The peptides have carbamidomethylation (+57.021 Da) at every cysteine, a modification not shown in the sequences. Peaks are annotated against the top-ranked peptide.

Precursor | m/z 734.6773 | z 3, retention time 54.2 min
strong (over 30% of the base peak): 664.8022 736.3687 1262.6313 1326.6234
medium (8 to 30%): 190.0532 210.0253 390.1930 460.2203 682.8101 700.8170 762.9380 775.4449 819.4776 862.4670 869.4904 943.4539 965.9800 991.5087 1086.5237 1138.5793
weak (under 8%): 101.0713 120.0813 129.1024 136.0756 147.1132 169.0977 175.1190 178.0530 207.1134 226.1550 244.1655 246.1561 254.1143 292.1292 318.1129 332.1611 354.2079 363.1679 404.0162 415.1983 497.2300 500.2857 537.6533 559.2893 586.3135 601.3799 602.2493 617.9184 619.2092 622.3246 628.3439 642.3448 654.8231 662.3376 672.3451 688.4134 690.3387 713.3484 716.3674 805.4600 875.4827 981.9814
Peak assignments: y1 +K 147.11 | y6 601.38 | y7 +S 688.41 | y8 +S 775.44 | y9 +S 862.47 | y10 +E 991.51 | y13 +STM(+15.99) 1326.62 | y14²⁺ +V 713.35 | b1 +(+42.01)-M(+15.99) 190.05 | b2 +Q 318.11 | y1-H2O 129.10 | y13-CH4SO 1262.63 | y13-H2O²⁺ 654.82 | b2-CH4SO 254.11 | internal PAY 332.16 | internal AYQ 363.17 | internal QPAY 460.22 | internal PAYQV 559.29 | imm(Q) 101.07 | imm(Y) 136.08
Best hit: (+42.01)-M(+15.99)QPAYQVSTM(+15.99)ESSSGLARGK
Probability: 99%
Chemical formula: C90H148N26O34S2
Calculated monoisotopic mass: 2201.0093 Da
Precursor error: +0.4 ppm
Share of listed intensity explained: 35%
Backbone bonds with an ion: 10 of 19
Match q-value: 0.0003
From protein: Uncharacterized protein (CHLRE_02g073600v5, A8I9S4)
Residues: 1-20
Species: Chlamydomonas reinhardtii
Measured neutral mass: 2201.010 Da

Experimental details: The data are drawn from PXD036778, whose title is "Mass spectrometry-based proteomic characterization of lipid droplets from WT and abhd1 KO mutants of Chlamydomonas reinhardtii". Sampled organism(s): Chlamydomonas reinhardtii. Sample conditions: material: isolated lipid droplets; treatment: nitrogen starvation; genotype: abhd1-1 knockout. The peptides result from digestion with trypsin. The measurements were made on Q Exactive HF.